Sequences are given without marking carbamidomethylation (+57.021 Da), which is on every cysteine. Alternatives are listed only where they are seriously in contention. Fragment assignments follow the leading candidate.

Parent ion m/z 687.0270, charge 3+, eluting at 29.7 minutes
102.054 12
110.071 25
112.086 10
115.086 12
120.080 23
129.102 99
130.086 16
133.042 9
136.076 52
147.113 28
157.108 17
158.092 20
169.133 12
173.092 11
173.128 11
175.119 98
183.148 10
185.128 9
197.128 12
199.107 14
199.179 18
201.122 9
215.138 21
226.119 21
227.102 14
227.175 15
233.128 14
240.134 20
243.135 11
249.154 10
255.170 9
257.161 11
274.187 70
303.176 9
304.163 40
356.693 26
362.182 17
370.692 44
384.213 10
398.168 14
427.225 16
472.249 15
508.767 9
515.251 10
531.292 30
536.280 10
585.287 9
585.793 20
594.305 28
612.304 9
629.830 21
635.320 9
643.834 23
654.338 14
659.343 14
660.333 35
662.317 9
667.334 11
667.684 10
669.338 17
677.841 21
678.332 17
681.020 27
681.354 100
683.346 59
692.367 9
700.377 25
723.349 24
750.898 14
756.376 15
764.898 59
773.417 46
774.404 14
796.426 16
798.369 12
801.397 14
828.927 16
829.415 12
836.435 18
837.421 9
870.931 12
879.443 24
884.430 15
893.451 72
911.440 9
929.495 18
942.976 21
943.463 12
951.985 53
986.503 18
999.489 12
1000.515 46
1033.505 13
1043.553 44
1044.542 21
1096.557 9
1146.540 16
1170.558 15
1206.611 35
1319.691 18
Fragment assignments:
Imm-E	102.054
Imm-R-NH3	112.086
Imm-Y	136.076
y1-H2O	157.108
y1-NH3	158.092
y1	175.119
int(EI-CO)	215.138
int(EI)	243.135
b4++	249.154
y2-NH3	257.161
y2	274.187
b6-NH3++	362.182
b6++	370.692
b8++	508.767
y4	531.292
b11-H2O++	585.287
b11-NH3++	585.793
b11++	594.305
b12-NH3++	635.320
b12++	643.834
y5	660.333
parent-H2O+++	681.020
parent-NH3+++	681.354
b13++	700.377
b6-NH3	723.349
y6-NH3	756.376
b14++	764.898
y6	773.417
b15++	828.927
b7-NH3	836.435
b16-H2O++	884.430
b16++	893.451
y8	929.495
b17++	942.976
y17-NH3++	943.463
y17++	951.985
b8-NH3	999.489
y10	1043.553
b11-NH3	1170.558
y11	1206.611
y12	1319.691
Peptide candidates:
#1 RPSRNEIYGGGVLEQEVR | almost certain
PTMs: none; Chemical formula: C87H143N29O29; Calculated monoisotopic mass: 2058.0606 Da; Precursor mass error: -0.7 ppm; Share of listed intensity explained: 54%; Order taken from the database: P2-R4, N5-E6

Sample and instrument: Experimental condition: run type: standard. Peptide fragmentation: HCD. Sample: chemically synthesised peptides.